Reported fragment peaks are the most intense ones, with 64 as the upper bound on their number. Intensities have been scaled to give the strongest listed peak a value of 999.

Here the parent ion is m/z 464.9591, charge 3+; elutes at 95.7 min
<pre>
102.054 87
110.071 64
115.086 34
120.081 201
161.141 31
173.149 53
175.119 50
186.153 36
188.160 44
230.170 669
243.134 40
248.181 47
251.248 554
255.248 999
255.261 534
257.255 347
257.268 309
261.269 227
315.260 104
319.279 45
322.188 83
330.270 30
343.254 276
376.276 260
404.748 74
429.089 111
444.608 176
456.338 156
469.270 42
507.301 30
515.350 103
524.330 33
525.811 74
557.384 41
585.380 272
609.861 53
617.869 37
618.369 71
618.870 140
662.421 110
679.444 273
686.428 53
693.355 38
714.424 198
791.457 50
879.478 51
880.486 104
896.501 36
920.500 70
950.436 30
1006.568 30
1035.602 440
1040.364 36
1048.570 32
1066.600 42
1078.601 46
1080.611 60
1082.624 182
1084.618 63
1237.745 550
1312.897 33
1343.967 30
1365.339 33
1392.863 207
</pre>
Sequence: [TMT6plex]-IIEEFRK[TMT6plex]
Confidence: probable, 95%
Chemical formula: C59[13C]8H111N13[15N]2O16 | Calculated monoisotopic mass: 1391.8542 Da | Precursor error: +0.9 ppm | Backbone bonds with an ion: 5 of 6 | Residues the ladder does not order: F5-R6
Fragment ions: [(376.276, "y1"), (679.444, "y3"), (404.748, "y4 2+"), (469.270, "y5 2+"), (525.811, "y6 2+"), (343.254, "b1"), (456.338, "b2"), (585.380, "b3"), (714.424, "b4"), (515.350, "y2-NH3"), (662.421, "y3-NH3"), (791.457, "y4-NH3"), (920.500, "y5-NH3"), (315.260, "a1"), (557.384, "a3"), (686.428, "a4"), (1392.863, "precursor"), (102.054, "immonium E"), (120.081, "immonium F"), (230.170, "intact tag")]

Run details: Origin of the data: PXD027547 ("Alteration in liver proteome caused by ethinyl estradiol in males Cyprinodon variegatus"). Source organism: Cyprinodon variegatus. Recorded for this sample: run type: fraction series; material: liver; sex: male; TMT mix: 5 ethinyl estradiol 100 ng/L pools and 5 solvent control (DMSO) pools; time: 7 days exposure. The peptides result from digestion with trypsin. Spectrometer: LTQ Orbitrap Elite.